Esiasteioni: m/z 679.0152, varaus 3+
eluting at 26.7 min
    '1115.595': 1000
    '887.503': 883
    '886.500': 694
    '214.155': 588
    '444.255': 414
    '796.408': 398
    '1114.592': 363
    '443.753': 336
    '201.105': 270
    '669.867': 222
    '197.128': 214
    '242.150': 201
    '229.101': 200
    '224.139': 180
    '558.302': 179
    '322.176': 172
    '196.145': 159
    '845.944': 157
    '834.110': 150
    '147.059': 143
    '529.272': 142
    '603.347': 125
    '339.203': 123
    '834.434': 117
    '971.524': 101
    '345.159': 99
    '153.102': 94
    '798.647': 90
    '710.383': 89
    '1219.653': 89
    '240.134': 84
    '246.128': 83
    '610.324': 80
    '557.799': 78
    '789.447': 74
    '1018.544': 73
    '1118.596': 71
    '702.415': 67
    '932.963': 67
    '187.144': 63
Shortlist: unidentified

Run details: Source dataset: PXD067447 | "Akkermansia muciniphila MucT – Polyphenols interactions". This sample is of Akkermansia muciniphila ATCC BAA-835 origin. The sample: strain: MucT (ATCC BAA-835); material: cells; medium: basal medium; treatment: vehicle control; time: 12 h. Protease: trypsin. Instrument: Orbitrap Exploris 480; fragmentation: HCD.